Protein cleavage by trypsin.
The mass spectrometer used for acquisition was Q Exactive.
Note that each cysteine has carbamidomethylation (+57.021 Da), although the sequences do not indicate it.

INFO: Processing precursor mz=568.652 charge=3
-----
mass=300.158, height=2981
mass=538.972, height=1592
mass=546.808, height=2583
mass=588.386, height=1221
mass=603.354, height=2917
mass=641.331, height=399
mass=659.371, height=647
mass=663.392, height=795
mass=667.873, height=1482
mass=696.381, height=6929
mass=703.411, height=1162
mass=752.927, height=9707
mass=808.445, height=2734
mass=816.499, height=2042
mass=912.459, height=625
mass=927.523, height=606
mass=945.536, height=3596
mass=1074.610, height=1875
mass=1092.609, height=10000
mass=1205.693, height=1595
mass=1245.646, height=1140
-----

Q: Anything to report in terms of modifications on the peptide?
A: No, none to report.

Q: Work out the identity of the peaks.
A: y5 at 588.386; y6 +D at 703.411; y7 +L at 816.499; y8 +E at 945.536; y9 +F at 1092.609; y9²⁺ at 546.808; y10 +I at 1205.693; y10²⁺ at 603.354; y11²⁺ +E at 667.873; y12²⁺ +G at 696.381; y13²⁺ +L at 752.927; y8-H2O at 927.523; y9-H2O at 1074.610; y14-NH3²⁺ at 808.445; internal LGE at 300.158

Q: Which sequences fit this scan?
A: AQLGEIFELDRATLK
Certainty: 99%

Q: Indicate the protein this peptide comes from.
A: Photosystem II CP47 reaction center protein (psbB, P56777), residues 424 to 438.

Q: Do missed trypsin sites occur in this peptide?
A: After R11; 1 in total.

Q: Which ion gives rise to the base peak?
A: The ion y9 gives the peak at m/z 1092.609; it corresponds to the last 9 residues (FELDRATLK), charge 1+.